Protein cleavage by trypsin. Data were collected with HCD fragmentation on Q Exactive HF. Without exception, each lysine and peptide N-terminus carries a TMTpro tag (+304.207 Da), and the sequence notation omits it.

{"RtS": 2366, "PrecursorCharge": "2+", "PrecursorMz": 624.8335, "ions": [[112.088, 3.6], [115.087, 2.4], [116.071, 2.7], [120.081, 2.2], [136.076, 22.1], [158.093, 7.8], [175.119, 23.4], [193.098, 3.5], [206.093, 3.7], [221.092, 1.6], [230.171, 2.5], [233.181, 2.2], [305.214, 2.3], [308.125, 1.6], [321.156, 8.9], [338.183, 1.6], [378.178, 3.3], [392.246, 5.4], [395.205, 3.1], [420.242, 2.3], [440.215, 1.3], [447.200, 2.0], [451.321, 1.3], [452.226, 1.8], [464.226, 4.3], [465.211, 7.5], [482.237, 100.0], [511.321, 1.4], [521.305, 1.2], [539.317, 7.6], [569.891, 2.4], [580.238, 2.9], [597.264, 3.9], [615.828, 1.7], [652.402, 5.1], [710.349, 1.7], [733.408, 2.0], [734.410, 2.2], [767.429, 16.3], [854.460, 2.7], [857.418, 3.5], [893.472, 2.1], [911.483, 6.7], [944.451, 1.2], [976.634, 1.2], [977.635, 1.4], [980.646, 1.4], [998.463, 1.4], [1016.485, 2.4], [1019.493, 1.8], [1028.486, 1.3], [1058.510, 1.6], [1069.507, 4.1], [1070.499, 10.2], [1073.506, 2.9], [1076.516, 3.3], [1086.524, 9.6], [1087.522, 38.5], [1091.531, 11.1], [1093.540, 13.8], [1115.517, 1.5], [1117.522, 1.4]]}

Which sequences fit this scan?
SFLDSGYR (almost certain)

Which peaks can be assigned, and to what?
immonium R-NH3 at 112.088, immonium F at 120.081, immonium Y at 136.076, y1-NH3 at 158.093, y1 at 175.119, int(GY-CO) at 193.098, int(GY) at 221.092, tag ion at 305.214, int(SGY) at 308.125, y2-NH3 at 321.156, y2 at 338.183, y3-NH3 at 378.178, b1 at 392.246, y3 at 395.205, y4-H2O at 464.226, y4-NH3 at 465.211, y4 at 482.237, a2 at 511.321, b2-H2O at 521.305, b2 at 539.317, y5-NH3 at 580.238, y5 at 597.264, p-H2O++ at 615.828, b3 at 652.402, y6 at 710.349, b4 at 767.429, b5 at 854.460, y7 at 857.418, b6-H2O at 893.472, b6 at 911.483